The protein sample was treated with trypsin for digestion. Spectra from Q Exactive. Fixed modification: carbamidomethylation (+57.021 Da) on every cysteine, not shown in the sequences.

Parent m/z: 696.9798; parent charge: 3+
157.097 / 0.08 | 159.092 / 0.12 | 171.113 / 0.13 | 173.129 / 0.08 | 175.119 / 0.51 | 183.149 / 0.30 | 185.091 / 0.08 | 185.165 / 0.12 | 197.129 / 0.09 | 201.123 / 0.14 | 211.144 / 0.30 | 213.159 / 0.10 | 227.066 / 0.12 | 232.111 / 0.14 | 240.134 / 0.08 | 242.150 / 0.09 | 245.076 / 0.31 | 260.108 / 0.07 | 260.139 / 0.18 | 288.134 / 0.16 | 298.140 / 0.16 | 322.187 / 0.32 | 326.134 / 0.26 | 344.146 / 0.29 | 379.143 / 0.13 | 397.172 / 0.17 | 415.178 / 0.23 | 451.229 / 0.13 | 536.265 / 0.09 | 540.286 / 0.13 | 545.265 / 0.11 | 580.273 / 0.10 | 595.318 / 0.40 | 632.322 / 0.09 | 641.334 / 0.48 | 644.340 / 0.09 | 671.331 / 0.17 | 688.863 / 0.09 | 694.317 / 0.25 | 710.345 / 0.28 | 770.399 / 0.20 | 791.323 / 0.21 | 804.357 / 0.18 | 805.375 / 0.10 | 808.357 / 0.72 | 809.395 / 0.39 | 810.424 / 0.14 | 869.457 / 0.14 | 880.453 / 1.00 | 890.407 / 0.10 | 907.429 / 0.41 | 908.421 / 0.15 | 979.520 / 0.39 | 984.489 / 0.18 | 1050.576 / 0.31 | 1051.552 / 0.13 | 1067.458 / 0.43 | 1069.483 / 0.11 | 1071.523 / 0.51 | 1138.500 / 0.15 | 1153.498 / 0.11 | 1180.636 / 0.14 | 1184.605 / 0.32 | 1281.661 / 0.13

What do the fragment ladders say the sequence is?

The precursor ion at m/z 696.9798 carries charge 3+, so its neutral mass is 2087.918 Da.

Reading from the C-terminal end, the y series starts at water plus a proton (19.018):
y1 175.119: +156.101 = R
y2 322.187: +147.068 = F
y3 451.229: +129.042 = E
y4 580.273: +129.044 = E
y5 694.317: +114.044 = N
y6 808.357: +114.040 = N
y7 907.429: +99.072 = V
y8 1067.458: +160.029 = C(+57.02)
y9 1138.500: +71.042 = A
Step from the last y ion to MH+: 950.42 = residues not identified by this step

b series | from N-terminus | start H+ (1.007):
b2 288.134: +287.127 = maybe M + R, or T + W; order not shown
b4 545.265: +257.131 = maybe A + W, or E + K, or R + T; order not shown
b5 644.340: +99.075 = V

Joining the ladders at b 644.340 and y 1138.500: 307.09 = maybe C(+57.02) + F; order not shown

Together the steps give <287.127><257.131>V<307.09>ACVNNEEFR, with each open stretch written as its mass.

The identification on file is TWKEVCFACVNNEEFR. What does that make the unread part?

- TW: calculated 287.127, observed 287.127
- KE: calculated 257.138, observed 257.131
- C[Carbamidomethyl]F: calculated 307.099, observed 307.09
The whole peptide comes to 2087.919 Da, against 2087.918 measured.

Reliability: almost certain
Explained peaks: W immonium at 159.092, y1 at 175.119, a2 at 260.139, b2 at 288.134, y2 at 322.187, CFA internal at 379.143, y3 at 451.229, b4 at 545.265, y4 at 580.273, b5 at 644.340, y5 at 694.317, y6-NH3 at 791.323, y6 at 808.357, y7-NH3 at 890.407, y7 at 907.429, y8 at 1067.458, y9 at 1138.500
Probable co-eluting peptide: EDVAVAVDGSLYR [z=2] - b2 at 245.076, b3 at 344.146, y5 at 595.318, y6 at 710.345, y8 at 880.453, y9 at 979.520